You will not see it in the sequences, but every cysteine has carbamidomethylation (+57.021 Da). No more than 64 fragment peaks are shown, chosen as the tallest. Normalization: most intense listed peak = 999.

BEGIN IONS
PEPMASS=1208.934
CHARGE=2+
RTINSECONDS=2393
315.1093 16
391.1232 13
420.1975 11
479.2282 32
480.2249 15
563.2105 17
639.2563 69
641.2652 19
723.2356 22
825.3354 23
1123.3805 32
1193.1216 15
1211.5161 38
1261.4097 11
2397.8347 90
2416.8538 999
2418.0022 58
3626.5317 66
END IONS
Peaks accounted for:
315.1093	b3-H2O
479.2282	y4
563.2105	b5
639.2563	y5
723.2356	b6
825.3354	y6
2416.8538	precursor
First choice: ATCTECTSSSSECMWCSNMK
Confidence: 0.90
Bond coverage: 5 of 19 | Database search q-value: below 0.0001 | Neutral mass: 2415.853 Da | Order not fixed by the main ion series: A1-E5, T7-M14, S17-K20

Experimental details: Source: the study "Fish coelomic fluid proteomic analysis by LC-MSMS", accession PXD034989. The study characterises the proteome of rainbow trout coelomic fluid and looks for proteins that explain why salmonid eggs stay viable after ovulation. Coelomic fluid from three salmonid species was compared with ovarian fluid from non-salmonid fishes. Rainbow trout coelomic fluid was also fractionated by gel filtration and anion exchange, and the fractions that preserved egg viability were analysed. Proteins were proteolysed with trypsin. Run on timsTOF Pro.